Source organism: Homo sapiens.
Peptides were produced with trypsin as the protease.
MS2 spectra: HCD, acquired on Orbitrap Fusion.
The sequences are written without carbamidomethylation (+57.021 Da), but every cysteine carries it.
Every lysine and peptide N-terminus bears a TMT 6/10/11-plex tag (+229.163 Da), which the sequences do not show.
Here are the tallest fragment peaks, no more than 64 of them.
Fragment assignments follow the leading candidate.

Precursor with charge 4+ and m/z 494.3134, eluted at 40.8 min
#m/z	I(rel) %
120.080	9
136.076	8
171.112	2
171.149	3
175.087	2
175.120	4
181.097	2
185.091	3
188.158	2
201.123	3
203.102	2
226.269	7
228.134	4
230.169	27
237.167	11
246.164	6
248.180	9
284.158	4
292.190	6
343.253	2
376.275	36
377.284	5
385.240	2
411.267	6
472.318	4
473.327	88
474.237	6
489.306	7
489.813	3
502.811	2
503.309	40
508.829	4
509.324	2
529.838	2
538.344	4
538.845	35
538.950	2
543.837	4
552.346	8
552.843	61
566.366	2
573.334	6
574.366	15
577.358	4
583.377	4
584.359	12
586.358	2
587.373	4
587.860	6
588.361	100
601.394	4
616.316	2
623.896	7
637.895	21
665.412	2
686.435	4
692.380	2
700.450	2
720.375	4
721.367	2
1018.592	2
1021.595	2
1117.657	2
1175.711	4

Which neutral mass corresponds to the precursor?
The neutral mass is 1973.224 Da, from (m/z − 1.00728) × 4.

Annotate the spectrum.
120.080  imm. F
171.112  VA internal
185.091  SP internal
228.134  VQ internal
230.169  cleaved tag
237.167  y2++
284.158  PSV internal
376.275  y1+
411.267  b3++
473.327  y2+
489.813  prec-H2O++++
503.309  b5++
543.837  b6-H2O++
552.843  b6++
577.358  y9++
583.377  y3-H2O+
584.359  y3-NH3+
588.361  b7++
637.895  b8++
700.450  y4+
1175.711  b7+

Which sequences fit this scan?
FKSPSVAVVQPK
Probability: 99%

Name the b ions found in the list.
b3, b5, b6, b7 and b8.

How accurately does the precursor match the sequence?
Against the calculated m/z of 494.3143, the error is -1.9 ppm.

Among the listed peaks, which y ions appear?
y1, y2, y4 and y9.